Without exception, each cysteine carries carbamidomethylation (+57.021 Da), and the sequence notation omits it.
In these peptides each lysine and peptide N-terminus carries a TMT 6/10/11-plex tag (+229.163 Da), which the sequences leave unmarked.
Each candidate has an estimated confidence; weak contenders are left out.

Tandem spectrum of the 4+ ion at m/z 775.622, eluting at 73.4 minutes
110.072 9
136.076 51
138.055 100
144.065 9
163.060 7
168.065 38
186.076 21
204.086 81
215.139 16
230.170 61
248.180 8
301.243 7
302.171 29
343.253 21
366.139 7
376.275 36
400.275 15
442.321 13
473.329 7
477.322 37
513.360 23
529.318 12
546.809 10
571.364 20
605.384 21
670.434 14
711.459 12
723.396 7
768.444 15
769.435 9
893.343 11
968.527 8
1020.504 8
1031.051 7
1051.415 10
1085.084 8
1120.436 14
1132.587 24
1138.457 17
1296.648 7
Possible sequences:
- ALDNSSLYAEYQTK with an N-glycan of about 1038 Da, composition not settled | 90%
Observed mass: 3098.459 Da
Interpreted peaks: 376.275 is y1, 477.322 is y2, 605.384 is y3, 768.444 is y4, 968.527 is y6, 529.318 is b3, 138.055 is oxonium HexNAc fragment, 144.065 is oxonium HexNAc fragment, 168.065 is oxonium HexNAc-2H2O, 186.076 is oxonium HexNAc-H2O, 204.086 is oxonium HexNAc, 366.139 is oxonium HexHexNAc, 1031.051 is Y0^2, 1132.587 is Y1^2, 136.076 is imm. Y, 230.170 is intact tag

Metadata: The material is from Equus caballus. The sample: material: saliva; mixed conditions: acute abdominal disease and healthy horses with pooled internal standard. Peptides were generated by digestion with trypsin. Recorded on Q Exactive Plus.